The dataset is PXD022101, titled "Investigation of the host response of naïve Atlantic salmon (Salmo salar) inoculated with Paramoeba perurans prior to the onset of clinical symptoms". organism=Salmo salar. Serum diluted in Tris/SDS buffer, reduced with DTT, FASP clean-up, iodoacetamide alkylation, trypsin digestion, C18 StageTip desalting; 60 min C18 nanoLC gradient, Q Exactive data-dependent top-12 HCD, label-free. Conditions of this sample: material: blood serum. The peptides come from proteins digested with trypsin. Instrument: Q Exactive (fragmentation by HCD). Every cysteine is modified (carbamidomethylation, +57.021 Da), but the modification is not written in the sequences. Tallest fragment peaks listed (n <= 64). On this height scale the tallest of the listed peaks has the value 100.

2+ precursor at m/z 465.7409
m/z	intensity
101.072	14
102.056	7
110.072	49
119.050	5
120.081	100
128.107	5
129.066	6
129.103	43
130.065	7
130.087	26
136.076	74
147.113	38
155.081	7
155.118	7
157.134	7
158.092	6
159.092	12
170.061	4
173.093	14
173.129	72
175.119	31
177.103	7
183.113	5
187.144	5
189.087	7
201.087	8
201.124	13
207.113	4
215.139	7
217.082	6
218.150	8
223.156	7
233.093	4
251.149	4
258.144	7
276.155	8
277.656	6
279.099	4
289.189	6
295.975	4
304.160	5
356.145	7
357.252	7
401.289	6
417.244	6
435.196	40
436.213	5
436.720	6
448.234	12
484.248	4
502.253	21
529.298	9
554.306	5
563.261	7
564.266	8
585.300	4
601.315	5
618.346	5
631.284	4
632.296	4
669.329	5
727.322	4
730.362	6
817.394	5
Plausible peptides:
1. TVEVPEEK (confidence 0.99)
Mods: none
Chemical formula: C40H67N9O16
Calculated monoisotopic mass: 929.4706 Da
Mass error: -3.6 ppm
Explained intensity: 31%
Cleavages seen: 5 of 7
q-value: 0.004
Protein: CD44 antigen (LOC106561308, A0A1S3KPF0)
Protein's organism: Salmo salar
Assigned peaks: E immonium (102.056), y1-18 (129.103), y1-17 (130.087), y1 (147.113), a2 (173.129), b2-18 (183.113), b2 (201.124), y2-18 (258.144), y2 (276.155), internal PEE (356.145), y4-18 (484.248), y4 (502.253), y5 (601.315), y6 (730.362)